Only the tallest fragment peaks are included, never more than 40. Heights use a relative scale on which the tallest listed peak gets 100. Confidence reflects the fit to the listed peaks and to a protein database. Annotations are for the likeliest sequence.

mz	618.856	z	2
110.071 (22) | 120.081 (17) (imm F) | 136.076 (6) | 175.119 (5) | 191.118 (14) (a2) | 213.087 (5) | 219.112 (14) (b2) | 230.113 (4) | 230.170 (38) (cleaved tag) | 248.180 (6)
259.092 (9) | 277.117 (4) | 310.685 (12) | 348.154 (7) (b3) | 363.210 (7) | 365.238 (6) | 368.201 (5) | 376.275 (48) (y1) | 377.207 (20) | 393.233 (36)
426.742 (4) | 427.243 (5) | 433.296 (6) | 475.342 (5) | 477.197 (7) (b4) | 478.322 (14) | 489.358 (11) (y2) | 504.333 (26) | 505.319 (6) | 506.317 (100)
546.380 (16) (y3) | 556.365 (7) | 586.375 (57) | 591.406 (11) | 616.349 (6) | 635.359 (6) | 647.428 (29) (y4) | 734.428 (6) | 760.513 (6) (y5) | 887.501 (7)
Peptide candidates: {"AFEEITGIK(+229.16)": 0.99}
Modifications: a TMT 6/10/11-plex tag on K9
Monoisotopic mass: 1235.6964 Da
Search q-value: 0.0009
Neutral mass: 1235.697 Da
Stretches of unproven order: A1-F2

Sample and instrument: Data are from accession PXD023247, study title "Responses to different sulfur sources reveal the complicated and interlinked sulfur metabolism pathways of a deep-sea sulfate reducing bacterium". Source species: Oceanidesulfovibrio marinus. Sample details: run type: fraction series; strain: CS1; material: cells. The proteins underwent trypsin digestion. Setup: Q Exactive Plus, HCD.